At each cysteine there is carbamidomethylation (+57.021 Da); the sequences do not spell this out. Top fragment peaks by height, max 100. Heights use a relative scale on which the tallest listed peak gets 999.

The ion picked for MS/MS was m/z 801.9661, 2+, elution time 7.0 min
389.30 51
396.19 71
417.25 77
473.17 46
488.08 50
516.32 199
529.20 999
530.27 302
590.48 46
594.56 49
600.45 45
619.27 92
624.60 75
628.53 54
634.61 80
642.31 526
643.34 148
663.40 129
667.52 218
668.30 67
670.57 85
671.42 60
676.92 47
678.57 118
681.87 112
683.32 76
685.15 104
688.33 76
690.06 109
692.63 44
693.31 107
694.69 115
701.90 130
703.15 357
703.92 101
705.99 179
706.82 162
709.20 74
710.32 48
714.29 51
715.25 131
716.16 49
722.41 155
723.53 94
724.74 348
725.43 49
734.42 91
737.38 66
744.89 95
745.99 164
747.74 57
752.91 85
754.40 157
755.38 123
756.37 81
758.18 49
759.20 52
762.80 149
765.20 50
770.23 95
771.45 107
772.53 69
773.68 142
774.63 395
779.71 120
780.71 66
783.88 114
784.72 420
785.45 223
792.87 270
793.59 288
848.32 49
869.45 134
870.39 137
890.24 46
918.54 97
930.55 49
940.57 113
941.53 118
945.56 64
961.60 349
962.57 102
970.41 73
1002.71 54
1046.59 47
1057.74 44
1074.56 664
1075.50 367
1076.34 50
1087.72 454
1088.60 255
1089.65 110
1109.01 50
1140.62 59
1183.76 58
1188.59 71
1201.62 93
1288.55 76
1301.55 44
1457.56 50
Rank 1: VVFGIFANILPVGEK, probability 0.99
Modified residues: none; Molecular formula: C78H123N17O19; Monoisotopic mass: 1601.9181 Da; Mass error: -0.3 ppm; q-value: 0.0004; Observed mass: 1601.918 Da; Residues the ladder does not order: F3-I5, P11-K15
Marked peaks: 529.20 = y_5, 1074.56 = b_10, 642.31 = y_6, 1087.72 = y_10, 1075.50 = b_10 isotope, 703.15 = y_13++, 961.60 = b_9, 530.27 = y_5 isotope, 792.87 = parent-H2O++, 1088.60 = y_10 isotope, 516.32 = b_5, 643.34 = y_6 isotope, 869.45 = y_8, 663.40 = b_6, 940.57 = y_9, 962.57 = b_9 isotope, 734.42 = b_7, 737.38 = y_7-H2O, 1183.76 = y_11-NH3, 848.32 = b_8, 1046.59 = a_10

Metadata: Sample details: run type: standard; material: synthetic tryptic peptide pool. The mass spectrometer used was Orbitrap Fusion ETD, with CID as the fragmentation method. Low-resolution MS/MS; allow 0.5 m/z on fragment masses. These are synthetic peptides, not a digest.